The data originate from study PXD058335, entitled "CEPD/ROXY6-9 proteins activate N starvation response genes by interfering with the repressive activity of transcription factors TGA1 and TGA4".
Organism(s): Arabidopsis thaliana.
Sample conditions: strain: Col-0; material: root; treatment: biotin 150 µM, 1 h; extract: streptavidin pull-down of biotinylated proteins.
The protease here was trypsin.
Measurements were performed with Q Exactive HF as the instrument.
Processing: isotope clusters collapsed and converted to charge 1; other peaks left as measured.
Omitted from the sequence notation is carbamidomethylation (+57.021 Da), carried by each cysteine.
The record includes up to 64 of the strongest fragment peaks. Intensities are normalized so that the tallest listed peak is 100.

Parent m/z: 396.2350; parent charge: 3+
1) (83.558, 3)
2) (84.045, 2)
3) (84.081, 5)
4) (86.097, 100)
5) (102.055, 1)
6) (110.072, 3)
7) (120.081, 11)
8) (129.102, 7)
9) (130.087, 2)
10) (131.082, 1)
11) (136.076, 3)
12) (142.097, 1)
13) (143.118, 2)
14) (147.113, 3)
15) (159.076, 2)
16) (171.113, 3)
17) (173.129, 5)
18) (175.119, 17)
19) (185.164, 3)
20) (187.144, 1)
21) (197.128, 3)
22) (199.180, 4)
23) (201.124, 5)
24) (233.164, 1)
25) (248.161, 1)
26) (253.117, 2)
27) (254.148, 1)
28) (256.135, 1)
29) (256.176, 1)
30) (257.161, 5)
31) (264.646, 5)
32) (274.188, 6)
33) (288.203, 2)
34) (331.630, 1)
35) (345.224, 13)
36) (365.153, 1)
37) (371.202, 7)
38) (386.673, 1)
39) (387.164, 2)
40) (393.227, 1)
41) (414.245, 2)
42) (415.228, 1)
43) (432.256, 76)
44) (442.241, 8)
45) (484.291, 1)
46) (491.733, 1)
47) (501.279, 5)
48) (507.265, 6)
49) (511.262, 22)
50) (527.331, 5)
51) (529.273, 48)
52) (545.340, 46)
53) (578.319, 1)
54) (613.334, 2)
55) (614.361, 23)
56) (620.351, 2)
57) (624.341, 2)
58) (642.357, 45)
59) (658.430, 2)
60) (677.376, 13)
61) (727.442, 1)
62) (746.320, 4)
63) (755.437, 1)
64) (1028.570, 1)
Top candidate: RVDASILSAVR (confidence 0.99)
Modified residues: none; Monoisotopic mass: 1185.6830 Da; Intensity explained: 83%; Backbone bonds with an ion: 9 of 10; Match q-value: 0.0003; Neutral mass: 1185.683 Da; Order not fixed by the main ion series: R1-V2
Ions assigned: 175.119 = y1 +R | 274.188 = y2 +V | 345.224 = y3 +A | 432.256 = y4 +S | 545.340 = y5 +L | 658.430 = y6 +I | 256.176 = b2 +RV | 371.202 = b3 +D | 442.241 = b4 +A | 529.273 = b5 +S | 642.357 = b6 +I | 755.437 = b7 +L | 257.161 = y2-NH3 | 414.245 = y4-H2O | 415.228 = y4-NH3 | 527.331 = y5-H2O | 727.442 = y7-H2O | 120.081 = b2-NH3 2+ | 511.262 = b5-H2O | 256.135 = b5-H2O 2+ | 624.341 = b6-H2O | 501.279 = a5 | 614.361 = a6 | 131.082 = int. AS-CO | 143.118 = int. AV-CO | 159.076 = int. AS | 171.113 = int. AV | 173.129 = int. SI-CO | 201.124 = int. SI | 86.097 = immonium L/I